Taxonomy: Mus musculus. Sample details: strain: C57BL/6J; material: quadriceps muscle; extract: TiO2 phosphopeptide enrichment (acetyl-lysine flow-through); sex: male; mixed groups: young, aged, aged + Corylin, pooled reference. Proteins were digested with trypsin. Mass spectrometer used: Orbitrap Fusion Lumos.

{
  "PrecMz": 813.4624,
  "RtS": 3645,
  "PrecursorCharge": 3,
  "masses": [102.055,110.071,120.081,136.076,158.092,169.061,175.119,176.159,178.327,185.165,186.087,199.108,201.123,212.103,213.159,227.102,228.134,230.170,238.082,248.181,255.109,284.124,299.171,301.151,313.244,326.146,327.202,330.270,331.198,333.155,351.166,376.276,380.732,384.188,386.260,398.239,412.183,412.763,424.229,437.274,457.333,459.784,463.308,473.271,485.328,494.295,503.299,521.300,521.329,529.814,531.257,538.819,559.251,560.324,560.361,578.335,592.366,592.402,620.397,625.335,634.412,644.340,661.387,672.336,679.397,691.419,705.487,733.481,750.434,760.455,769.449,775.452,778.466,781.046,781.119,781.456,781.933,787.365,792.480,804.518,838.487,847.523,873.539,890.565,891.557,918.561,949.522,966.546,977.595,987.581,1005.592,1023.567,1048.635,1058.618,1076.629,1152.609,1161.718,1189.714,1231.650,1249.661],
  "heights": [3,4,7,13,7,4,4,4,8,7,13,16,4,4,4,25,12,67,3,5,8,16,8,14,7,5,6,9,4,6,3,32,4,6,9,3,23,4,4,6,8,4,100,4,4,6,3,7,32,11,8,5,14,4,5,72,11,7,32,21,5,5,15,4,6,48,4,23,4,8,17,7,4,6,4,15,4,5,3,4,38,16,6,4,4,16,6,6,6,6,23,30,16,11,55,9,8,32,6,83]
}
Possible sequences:
#1 YK[TMT6plex]VLNASAIPEGQFIDSK[TMT6plex] 99%
Modifications: a TMT 6/10/11-plex tag on K2 and a TMT 6/10/11-plex tag on K18 | Chemical formula: C106[13C]8H182N24[15N]2O32 | Monoisotopic mass: 2437.3623 Da | Mass error: +1.3 ppm | Share of listed intensity explained: 79% | Bond coverage: 16 of 17 | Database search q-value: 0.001
Peaks accounted for:
102.06 → immonium E
120.08 → immonium F
136.08 → immonium Y
158.09 → internal NA-CO
185.17 → internal VL-CO
186.09 → internal NA
199.11 → internal PE-CO
213.16 → internal VL
227.10 → internal PE
228.13 → internal LN
230.17 → tag ion
284.12 → internal PEG
299.17 → internal LNA
327.20 → internal VLN
333.16 → internal GQF
376.28 → y1
398.24 → internal VLNA
412.18 → internal PEGQ
457.33 → internal K[TMT6plex]V
459.78 → b6++
463.31 → y2
494.30 → b7-H2O++
503.30 → b7++
521.33 → b2
529.81 → b8-H2O++
538.82 → b8++
559.25 → internal PEGQF
560.32 → y3-H2O
578.34 → y3
592.40 → a3
620.40 → b3
625.34 → y9++
672.34 → internal PEGQFI
691.42 → y4
705.49 → a4
733.48 → b4
838.49 → y5
847.52 → b5
890.57 → a6
918.56 → b6
949.52 → y6-NH3
966.55 → y6
977.60 → a7
987.58 → b7-H2O
1005.59 → b7
1023.57 → y7
1048.64 → a8
1058.62 → b8-H2O
1076.63 → b8
1152.61 → y8
1161.72 → a9
1189.71 → b9
1231.65 → y9-H2O
1249.66 → y9